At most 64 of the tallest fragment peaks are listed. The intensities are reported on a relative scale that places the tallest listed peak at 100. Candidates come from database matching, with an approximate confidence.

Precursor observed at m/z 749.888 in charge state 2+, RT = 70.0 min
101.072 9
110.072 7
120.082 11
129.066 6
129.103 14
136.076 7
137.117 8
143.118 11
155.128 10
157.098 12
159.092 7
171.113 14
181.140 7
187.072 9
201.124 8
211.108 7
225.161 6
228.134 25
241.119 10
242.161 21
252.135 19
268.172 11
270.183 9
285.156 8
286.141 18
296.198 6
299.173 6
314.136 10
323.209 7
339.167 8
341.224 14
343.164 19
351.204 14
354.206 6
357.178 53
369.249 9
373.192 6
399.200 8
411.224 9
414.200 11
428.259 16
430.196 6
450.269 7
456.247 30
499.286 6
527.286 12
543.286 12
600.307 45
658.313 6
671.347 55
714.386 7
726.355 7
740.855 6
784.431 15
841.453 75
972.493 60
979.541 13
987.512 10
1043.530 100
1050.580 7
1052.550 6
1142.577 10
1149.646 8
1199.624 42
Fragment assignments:
y1	155.13
y2	242.16
y3	341.22
y5	543.29
y6	600.31
y7	671.35
y8	784.43
y9	841.45
y10	972.49
y13	1199.62
b2	187.07
b4	357.18
b5	456.25
b6	527.29
b7	658.31
b12	1043.53
y1-H2O	137.12
b4-H2O	339.17
a6	499.29
internal AG-CO	101.07
internal AG	129.07
internal GV-CO	129.10
internal IG-CO	143.12
internal GV	157.10
internal IG	171.11
internal GVA	228.13
internal IGV	270.18
internal DIG	286.14
internal GIAG	299.17
internal AMGI	373.19
Ranked matches:
- ADIGVAMGIAGSDVSK[+8.0142] | near certain
Formula: C56[13C]6H107N15[15N]2O23S; Theoretical neutral mass: 1497.7588 Da; Explained intensity: 70%; Backbone bonds with an ion: 14 of 15; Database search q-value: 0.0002; Residues whose order the peaks leave open: A1-D2

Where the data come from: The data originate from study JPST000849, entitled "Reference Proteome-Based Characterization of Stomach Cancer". Sampled organism(s): Homo sapiens. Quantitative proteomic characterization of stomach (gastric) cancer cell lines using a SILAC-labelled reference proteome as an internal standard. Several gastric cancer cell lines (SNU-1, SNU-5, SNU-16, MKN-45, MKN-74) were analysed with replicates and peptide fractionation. The sample: strain: SNU-16; material: cells; health: stomach cancer; fraction: fraction 6. The protein sample was treated with trypsin for digestion. Note that the data were acquired on Q Exactive with HCD fragmentation.